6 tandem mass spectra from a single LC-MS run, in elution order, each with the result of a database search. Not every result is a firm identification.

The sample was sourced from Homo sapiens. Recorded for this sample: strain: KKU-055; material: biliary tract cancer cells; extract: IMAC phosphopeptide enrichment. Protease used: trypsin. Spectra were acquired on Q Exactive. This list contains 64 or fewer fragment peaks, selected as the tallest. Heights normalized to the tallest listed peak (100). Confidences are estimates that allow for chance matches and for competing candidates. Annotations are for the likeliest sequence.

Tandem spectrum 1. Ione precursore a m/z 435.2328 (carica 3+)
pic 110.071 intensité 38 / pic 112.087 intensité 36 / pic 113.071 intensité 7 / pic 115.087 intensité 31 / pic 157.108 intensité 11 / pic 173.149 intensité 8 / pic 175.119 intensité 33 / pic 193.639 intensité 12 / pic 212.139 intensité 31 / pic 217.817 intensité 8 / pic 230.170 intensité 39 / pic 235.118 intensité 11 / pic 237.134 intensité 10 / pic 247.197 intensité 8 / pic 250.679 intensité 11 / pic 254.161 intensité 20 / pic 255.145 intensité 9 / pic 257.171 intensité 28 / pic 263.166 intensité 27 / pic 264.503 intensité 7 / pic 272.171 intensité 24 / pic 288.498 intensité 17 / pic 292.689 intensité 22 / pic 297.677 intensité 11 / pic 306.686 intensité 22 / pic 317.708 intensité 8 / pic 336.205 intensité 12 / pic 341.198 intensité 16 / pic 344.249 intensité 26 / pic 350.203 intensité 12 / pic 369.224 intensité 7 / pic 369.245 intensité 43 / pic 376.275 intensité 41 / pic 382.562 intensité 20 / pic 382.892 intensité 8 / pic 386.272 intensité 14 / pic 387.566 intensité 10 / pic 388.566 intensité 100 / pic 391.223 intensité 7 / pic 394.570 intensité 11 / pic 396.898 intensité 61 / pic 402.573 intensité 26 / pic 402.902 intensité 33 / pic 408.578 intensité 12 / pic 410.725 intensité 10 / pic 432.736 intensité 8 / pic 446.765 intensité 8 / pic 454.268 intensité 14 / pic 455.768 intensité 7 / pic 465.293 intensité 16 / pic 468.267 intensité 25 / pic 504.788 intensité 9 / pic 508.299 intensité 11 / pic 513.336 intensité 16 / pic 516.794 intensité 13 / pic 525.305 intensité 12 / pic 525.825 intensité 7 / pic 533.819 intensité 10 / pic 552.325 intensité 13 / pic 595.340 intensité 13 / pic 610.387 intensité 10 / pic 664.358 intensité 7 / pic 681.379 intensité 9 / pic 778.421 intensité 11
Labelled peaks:
y1 175.119
y2 272.171
y4++ 263.166
b1 386.272
b1++ 193.639
b3++ 306.686
y1-H2O 157.108
y2-H2O 254.161
y2-NH3 255.145
y4-NH3 508.299
y7-H3PO4++ 410.725
b3-NH3 595.340
b4-H3PO4++ 341.198
prec-H3PO4+++ 402.573
imm R-NH3 112.087
intact tag 230.170
Candidate sequences:
* (+229.16)-RPES(+79.97)PRPR (0.99)
Molecular formula: C49[13C]4H92N18[15N]O17P
Share of listed intensity explained: 27%
Cleavages seen: 5 of 7
Protein's organism: Homo sapiens
Observed mass: 1302.677 Da

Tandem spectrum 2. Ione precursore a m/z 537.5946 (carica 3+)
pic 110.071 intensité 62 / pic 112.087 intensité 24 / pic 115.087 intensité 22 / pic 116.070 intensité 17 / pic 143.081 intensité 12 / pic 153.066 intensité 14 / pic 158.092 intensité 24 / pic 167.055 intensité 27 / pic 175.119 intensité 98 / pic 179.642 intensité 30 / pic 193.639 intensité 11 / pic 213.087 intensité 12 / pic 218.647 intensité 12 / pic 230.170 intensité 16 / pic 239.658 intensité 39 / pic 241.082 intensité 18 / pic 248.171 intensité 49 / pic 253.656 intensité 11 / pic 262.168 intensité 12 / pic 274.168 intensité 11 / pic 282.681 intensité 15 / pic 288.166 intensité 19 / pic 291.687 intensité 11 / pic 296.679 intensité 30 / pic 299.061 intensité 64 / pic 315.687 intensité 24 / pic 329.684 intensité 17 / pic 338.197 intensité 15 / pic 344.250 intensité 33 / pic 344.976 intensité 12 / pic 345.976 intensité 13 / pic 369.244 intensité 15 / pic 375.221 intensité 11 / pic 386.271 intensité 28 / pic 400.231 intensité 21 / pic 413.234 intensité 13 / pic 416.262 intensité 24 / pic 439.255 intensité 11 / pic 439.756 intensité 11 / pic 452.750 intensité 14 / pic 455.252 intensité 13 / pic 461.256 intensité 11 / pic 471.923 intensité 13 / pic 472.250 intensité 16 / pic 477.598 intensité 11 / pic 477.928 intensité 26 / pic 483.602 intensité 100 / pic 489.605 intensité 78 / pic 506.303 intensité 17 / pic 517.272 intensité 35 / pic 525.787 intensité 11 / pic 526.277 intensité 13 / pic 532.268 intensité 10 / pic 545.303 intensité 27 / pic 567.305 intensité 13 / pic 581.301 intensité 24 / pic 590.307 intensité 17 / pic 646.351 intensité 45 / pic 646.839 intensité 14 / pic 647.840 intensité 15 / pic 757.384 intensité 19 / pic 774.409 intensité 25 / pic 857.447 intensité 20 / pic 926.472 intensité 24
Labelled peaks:
y1 175.119
y3 416.262
y4 545.303
y5 646.351
y6 774.409
b1 386.271
b1++ 193.639
b2++ 262.168
y1-NH3 158.092
y6-NH3 757.384
y7-CH4SO 857.447
b2-NH3 506.303
b2-NH3++ 253.656
b3-H3PO4++ 296.679
imm H 110.071
imm R-NH3 112.087
intact tag 230.170
Candidate sequences:
* (+229.16)-RHS(+79.97)M(+15.99)QTEQIR (0.99)
Molecular formula: C59[13C]4H109N21[15N]O23PS
Share of listed intensity explained: 32%
Cleavages seen: 7 of 9
Protein's organism: Homo sapiens
Observed mass: 1609.762 Da

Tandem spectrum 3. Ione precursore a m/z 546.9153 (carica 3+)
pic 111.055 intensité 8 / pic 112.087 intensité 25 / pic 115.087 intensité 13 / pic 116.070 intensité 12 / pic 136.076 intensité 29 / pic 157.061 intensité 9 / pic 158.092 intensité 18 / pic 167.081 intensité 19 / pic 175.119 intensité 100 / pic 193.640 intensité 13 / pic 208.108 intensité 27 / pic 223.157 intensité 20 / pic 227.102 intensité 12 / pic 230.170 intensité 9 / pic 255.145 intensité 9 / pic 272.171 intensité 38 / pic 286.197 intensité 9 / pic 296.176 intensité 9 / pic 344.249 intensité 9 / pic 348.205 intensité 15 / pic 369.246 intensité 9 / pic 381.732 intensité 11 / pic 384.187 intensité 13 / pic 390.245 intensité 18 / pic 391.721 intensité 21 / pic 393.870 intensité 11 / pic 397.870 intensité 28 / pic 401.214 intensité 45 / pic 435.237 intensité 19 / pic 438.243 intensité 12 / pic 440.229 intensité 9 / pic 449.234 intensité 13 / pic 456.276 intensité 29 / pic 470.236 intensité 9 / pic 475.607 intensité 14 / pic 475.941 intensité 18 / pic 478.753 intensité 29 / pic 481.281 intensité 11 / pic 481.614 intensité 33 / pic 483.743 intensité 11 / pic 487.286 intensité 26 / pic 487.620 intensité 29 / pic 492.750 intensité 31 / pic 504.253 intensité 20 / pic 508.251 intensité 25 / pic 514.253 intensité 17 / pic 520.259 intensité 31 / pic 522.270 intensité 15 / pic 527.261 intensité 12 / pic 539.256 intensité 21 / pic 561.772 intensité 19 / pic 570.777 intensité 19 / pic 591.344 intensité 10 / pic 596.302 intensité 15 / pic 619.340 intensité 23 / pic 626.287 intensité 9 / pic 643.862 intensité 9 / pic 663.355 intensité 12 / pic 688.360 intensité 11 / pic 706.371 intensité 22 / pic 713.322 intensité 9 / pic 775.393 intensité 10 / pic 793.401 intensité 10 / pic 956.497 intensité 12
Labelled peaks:
y1 175.119
y3 401.214
b1++ 193.640
b6++ 449.234
b7++ 492.750
y1-NH3 158.092
y3-NH3 384.187
y4-H3PO4 470.236
b2-NH3 456.276
b3-NH3 619.340
b4-NH3 706.371
b5-NH3 793.401
b6-H2O++ 440.229
b7-H2O++ 483.743
b8-H2O++ 527.261
b9-H3PO4++ 570.777
prec-H3PO4+++ 514.253
imm R-NH3 112.087
imm Y 136.076
intact tag 230.170
Candidate sequences:
* (+229.16)-RSYSSSSSS(+79.97)PER (0.55)
* (+229.16)-RSYSSS(+79.97)SSSPER (0.15)
* (+229.16)-RSYSSSS(+79.97)SSPER (0.10)
* (+229.16)-RSYSS(+79.97)SSSSPER (0.05)
Protein's organism: Homo sapiens
Observed mass: 1637.724 Da

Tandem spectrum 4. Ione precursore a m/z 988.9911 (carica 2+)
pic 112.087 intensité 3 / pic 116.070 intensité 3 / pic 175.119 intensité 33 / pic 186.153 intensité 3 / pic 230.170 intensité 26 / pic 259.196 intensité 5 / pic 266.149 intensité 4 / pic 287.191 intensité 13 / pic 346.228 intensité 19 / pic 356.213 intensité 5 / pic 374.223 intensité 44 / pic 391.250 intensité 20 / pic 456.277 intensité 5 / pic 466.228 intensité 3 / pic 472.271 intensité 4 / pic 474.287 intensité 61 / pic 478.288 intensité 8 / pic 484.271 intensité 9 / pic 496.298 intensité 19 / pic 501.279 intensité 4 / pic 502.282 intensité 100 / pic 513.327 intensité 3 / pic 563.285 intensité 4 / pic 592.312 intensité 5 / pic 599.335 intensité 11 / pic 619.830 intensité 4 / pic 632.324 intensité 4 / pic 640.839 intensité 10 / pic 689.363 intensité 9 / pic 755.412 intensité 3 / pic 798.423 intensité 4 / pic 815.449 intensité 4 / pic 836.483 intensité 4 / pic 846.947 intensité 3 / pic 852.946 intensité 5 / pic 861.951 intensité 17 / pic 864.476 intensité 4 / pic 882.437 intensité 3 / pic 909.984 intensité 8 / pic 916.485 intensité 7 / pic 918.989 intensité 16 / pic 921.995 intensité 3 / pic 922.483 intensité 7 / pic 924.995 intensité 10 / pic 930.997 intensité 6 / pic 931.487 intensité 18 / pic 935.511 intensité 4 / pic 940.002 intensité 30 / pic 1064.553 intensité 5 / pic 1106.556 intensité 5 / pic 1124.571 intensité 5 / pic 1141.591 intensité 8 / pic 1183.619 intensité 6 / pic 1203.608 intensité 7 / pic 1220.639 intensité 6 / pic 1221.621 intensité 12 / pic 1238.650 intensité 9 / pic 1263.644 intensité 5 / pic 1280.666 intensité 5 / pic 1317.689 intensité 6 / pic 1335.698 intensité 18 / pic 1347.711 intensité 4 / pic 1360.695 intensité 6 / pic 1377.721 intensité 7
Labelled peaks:
y1 175.119
b1 287.191
b2 374.223
b3 502.282
b4 599.335
b7 864.476
b8 935.511
b9 1064.553
y4-H3PO4 513.327
y7-H3PO4 815.449
y11-H3PO4 1183.619
y11-H3PO4++ 592.312
y12-H3PO4 1280.666
y12-H3PO4++ 640.839
y13-H3PO4 1377.721
y13-H3PO4++ 689.363
b2-H2O 356.213
b3-H2O 484.271
b15-H3PO4++ 852.946
a1 259.196
a2 346.228
a3 474.287
a7 836.483
prec-H3PO4++ 940.002
internal-PPA 266.149
internal-PPAAE 466.228
internal-PPPAAE 563.285
imm R-NH3 112.087
intact tag 230.170
Candidate sequences:
* (+229.16)-GSQPPPAAESQSS(+79.97)LRR (0.65)
* (+229.16)-GSQPPPAAESQS(+79.97)SLRR (0.20)
* (+229.16)-GSQPPPAAES(+79.97)QSSLRR (0.10)
Protein's organism: Homo sapiens
Observed mass: 1975.968 Da

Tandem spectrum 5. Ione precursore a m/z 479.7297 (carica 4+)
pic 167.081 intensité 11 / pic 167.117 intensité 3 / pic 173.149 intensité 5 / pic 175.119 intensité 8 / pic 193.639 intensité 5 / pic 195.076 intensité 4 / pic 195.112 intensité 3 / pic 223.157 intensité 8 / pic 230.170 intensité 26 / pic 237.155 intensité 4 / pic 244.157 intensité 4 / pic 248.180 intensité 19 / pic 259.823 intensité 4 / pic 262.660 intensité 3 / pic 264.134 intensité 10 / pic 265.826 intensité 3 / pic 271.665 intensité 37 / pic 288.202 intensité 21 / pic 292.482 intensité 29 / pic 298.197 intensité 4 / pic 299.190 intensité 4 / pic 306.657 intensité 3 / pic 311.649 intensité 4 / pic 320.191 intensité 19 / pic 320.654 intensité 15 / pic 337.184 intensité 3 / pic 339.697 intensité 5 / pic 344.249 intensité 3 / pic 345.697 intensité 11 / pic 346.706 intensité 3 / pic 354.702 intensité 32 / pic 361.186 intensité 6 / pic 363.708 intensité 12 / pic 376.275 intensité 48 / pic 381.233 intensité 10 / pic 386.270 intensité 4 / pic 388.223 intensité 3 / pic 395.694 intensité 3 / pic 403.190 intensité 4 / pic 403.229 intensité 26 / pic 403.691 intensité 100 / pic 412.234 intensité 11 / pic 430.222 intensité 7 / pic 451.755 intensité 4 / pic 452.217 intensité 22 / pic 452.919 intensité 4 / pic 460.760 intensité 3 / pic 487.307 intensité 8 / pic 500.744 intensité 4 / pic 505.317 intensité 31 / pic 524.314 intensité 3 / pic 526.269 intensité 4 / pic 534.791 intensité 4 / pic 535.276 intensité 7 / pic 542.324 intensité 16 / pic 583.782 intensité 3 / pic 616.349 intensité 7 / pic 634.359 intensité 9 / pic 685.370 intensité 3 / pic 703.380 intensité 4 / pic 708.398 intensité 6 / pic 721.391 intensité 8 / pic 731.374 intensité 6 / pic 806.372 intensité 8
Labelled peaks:
y1 376.275
y2 505.317
y3 634.359
y4 721.391
b1 386.270
b1++ 193.639
b2++ 237.155
b3++ 320.654
y2-H2O 487.307
y2-H2O++ 244.157
y3-H2O 616.349
y4-H2O 703.380
b3-H3PO4 542.324
b3-H3PO4++ 271.665
b3-H2O++ 311.649
b4-H3PO4++ 320.191
b5-H3PO4 806.372
b5-H3PO4++ 403.691
b6-H3PO4++ 452.217
b7-H3PO4++ 500.744
internal-PP-CO 167.117
internal-PP 195.112
intact tag 230.170
Candidate sequences:
* (+229.16)-RSS(+79.97)PS(+79.97)PPPSEEK(+229.16) (0.90)
* (+229.16)-RS(+79.97)SPS(+79.97)PPPSEEK(+229.16) (0.05)
Molecular formula: C70[13C]8H130N18[15N]2O31P2
Share of listed intensity explained: 55%
Cleavages seen: 7 of 11
Protein's organism: Homo sapiens
Observed mass: 1914.890 Da

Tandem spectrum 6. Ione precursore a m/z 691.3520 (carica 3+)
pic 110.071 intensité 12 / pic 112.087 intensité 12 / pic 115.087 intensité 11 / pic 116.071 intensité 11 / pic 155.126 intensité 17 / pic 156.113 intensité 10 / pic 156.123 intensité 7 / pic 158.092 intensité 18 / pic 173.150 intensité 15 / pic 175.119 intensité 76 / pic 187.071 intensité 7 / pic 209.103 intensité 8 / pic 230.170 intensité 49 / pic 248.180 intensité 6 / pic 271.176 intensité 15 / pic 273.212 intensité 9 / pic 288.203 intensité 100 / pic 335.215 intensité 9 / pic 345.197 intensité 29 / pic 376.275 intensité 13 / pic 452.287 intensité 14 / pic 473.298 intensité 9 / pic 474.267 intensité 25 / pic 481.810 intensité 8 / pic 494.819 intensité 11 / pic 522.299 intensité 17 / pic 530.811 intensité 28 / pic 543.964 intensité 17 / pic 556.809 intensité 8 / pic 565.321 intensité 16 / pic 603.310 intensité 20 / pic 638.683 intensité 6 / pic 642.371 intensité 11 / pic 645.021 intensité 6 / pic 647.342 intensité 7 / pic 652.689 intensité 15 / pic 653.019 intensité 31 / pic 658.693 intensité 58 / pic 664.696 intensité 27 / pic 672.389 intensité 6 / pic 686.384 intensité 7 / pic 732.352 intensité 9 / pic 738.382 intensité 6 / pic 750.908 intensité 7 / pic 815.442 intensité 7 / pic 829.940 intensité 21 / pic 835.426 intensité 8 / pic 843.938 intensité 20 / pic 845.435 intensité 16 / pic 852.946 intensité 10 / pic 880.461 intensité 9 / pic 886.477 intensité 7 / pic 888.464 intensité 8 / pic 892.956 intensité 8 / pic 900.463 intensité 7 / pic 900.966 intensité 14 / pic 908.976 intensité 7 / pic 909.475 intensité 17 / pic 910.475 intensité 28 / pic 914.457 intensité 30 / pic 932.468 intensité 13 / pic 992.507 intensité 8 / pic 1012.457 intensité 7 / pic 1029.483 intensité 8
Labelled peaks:
y1 175.119
y2 288.203
y4 474.267
y5 603.310
y6 732.352
y7 845.435
b1 345.197
b4++ 473.298
b5++ 530.811
y1-NH3 158.092
y2-NH3 271.176
y8-H3PO4 914.457
y9-H3PO4 1029.483
y12-H3PO4++ 815.442
b5-NH3++ 522.299
b6-H3PO4++ 565.321
b8-H3PO4++ 686.384
b9-H3PO4++ 750.908
b11-H3PO4++ 843.938
prec-H3PO4+++ 658.693
internal-EG 187.071
imm R-NH3 112.087
intact tag 230.170
Candidate sequences:
* (+229.16)-DSK(+229.16)RDS(+79.97)LEEGELR (0.99)
Molecular formula: C77[13C]8H145N22[15N]2O33P
Share of listed intensity explained: 55%
Cleavages seen: 9 of 12
Observed mass: 2071.034 Da